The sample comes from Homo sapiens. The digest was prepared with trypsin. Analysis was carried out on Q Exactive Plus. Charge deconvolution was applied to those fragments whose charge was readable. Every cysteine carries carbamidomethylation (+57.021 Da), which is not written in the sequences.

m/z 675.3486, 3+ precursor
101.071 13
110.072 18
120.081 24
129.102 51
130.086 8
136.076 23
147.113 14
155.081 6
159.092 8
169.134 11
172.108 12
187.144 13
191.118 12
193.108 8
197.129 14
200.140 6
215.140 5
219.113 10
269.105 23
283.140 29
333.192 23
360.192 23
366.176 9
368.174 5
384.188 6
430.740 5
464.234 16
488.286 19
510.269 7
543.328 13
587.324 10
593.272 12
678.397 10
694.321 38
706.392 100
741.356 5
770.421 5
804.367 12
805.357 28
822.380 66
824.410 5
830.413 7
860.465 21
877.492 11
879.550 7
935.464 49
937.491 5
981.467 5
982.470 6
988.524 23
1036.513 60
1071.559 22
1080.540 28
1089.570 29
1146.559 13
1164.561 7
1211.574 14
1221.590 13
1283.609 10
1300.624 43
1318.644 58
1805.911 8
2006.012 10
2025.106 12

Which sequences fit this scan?
1. FAKPVYPGQTLQTEMWK, 0.99

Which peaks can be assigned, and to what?
mz,ion
147.113,y1
333.192,y2
464.234,y3
593.272,y4
694.321,y5
822.380,y6
935.464,y7
1036.513,y8
1164.561,y9
1221.590,y10
1318.644,y11
741.356,y12²⁺
1805.911,y15
219.113,b2
543.328,b5
706.392,b6
860.465,b8
430.740,b8²⁺
988.524,b9
1089.570,b10
129.102,y1-H2O
130.086,y1-NH3
804.367,y6-H2O
805.357,y6-NH3
1146.559,y9-H2O
1300.624,y11-H2O
830.413,y14-H2O²⁺
1071.559,b10-H2O
191.118,a2
678.397,a6
155.081,internal-PG
169.134,internal-PV-CO
187.144,internal-TL-CO
197.129,internal-PV
200.140,internal-AK
215.140,internal-TL
283.140,internal-PGQ
360.192,internal-PVY
384.188,internal-PGQT
488.286,internal-KPVY
101.071,imm(Q)
120.081,imm(F)
136.076,imm(Y)
159.092,imm(W)

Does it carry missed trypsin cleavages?
None present.

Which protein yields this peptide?
Peroxisomal multifunctional enzyme type 2 (HSD17B4, P51659), residues 563 to 579.

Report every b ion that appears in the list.
b2, b5, b6, b8, b9 and b10.